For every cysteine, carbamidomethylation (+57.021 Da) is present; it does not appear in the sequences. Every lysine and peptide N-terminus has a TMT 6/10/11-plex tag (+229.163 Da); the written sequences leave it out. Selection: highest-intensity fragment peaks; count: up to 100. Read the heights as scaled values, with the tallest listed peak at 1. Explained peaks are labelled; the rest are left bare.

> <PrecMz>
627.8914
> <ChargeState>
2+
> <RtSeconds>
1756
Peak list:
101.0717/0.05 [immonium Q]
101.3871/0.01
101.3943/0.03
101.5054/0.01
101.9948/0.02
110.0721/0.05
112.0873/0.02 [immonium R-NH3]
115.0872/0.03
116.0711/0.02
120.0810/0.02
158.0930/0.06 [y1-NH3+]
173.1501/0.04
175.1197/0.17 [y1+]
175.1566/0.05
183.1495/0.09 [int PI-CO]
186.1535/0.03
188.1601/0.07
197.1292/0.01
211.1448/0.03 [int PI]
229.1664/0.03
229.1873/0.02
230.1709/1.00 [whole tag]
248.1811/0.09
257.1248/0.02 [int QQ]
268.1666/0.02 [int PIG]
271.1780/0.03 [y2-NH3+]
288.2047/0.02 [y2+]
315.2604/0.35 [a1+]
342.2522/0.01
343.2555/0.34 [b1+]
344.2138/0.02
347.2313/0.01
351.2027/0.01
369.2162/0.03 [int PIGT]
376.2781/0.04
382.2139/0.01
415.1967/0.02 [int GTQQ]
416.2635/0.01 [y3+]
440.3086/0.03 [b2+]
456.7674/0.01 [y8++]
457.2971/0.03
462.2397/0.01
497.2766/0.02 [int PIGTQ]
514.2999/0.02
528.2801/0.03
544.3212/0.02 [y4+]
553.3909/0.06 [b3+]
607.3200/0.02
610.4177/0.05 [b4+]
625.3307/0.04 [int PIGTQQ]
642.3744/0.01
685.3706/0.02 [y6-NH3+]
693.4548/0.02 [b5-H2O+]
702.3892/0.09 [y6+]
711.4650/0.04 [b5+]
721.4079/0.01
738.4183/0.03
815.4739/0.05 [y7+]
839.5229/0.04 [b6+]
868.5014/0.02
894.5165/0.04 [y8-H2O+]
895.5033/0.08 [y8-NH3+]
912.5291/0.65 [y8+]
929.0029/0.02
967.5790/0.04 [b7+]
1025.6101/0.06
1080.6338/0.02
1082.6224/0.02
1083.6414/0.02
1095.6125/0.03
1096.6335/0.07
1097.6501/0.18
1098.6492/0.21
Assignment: LPIGTQQIR [99%]
Monoisotopic mass: 1253.7659 Da
Mass error: +1.9 ppm
Explained intensity: 71%
Backbone bonds with an ion: 8 of 8
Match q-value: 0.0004
From protein: Collagen alpha-3(VI) chain (COL6A3, P12111)
Position in protein: 272-280
Observed mass: 1253.768 Da
Residues whose order the peaks leave open: none

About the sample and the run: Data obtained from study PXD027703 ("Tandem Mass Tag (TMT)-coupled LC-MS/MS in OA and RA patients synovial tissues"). The biological source of the sample is Homo sapiens. Sample details: run type: fraction series; material: synovial tissue; mixed groups: rheumatoid arthritis pools and osteoarthritis pools; extract: high pH reversed-phase peptide fraction. Protease used: trypsin. Setup: Q Exactive, HCD.